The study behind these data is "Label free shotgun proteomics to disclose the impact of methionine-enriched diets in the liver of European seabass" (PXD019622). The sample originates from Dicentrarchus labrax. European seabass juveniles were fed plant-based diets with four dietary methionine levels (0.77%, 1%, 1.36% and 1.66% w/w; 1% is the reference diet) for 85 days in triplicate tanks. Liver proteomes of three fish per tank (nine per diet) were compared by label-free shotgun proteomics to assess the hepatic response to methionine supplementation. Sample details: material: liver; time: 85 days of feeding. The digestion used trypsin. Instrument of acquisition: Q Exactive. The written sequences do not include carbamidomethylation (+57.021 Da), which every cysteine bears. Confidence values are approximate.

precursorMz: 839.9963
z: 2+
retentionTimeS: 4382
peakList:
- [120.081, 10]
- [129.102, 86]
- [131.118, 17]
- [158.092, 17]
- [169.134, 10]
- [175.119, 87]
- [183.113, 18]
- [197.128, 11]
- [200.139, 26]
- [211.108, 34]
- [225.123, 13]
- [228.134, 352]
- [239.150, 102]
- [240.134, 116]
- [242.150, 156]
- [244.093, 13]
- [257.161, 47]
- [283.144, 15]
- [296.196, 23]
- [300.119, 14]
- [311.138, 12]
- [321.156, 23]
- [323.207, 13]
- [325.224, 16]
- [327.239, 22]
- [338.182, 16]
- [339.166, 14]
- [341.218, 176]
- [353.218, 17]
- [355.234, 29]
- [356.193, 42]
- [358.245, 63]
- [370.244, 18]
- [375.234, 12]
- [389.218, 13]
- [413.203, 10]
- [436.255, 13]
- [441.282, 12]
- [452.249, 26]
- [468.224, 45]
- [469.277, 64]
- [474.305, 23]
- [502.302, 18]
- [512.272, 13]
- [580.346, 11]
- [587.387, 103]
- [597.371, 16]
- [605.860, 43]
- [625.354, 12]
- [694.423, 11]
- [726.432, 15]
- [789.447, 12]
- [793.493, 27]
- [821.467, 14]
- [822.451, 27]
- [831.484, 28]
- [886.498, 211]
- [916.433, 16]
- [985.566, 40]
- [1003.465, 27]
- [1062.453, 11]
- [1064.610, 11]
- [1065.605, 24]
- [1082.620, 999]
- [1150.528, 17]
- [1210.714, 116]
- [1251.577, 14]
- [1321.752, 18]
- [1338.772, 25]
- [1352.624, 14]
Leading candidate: LNLQKPVPSDIVISR
Probability: 99%
Formula: C75H131N21O22
Theoretical neutral mass: 1677.9778 Da
Mass error: +0.2 ppm
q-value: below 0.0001
Observed mass: 1677.978 Da
Assignments: 1082.620 y10, 228.134 b2, 886.498 y8, 341.218 b3, 242.150 int(LQ), 1210.714 y11, 587.387 y5, 175.119 y1, 469.277 b4, 257.161 int(QK), 605.860 y11 2+, 356.193 int(NLQ), 985.566 y9, 211.108 b2-NH3, 831.484 precursor-NH3 2+, 793.493 b7, 200.139 a2, 452.249 b4-NH3, 1338.772 y12, 474.305 y4, 1321.752 y12-NH3, 370.244 int(LQK), 158.092 y1-NH3, 597.371 b5, 325.224 int(KPV), 726.432 y13 2+, 300.119 int(PSD), 512.272 int(PSDIV), 323.207 b3-H2O, 375.234 y3, 625.354 int(PSDIVI), 441.282 a4, 789.447 y7, 1064.610 y10-H2O, 197.128 int(PV), 694.423 b6, 580.346 b5-NH3, 413.203 int(PSDI), 169.134 int(PV-CO)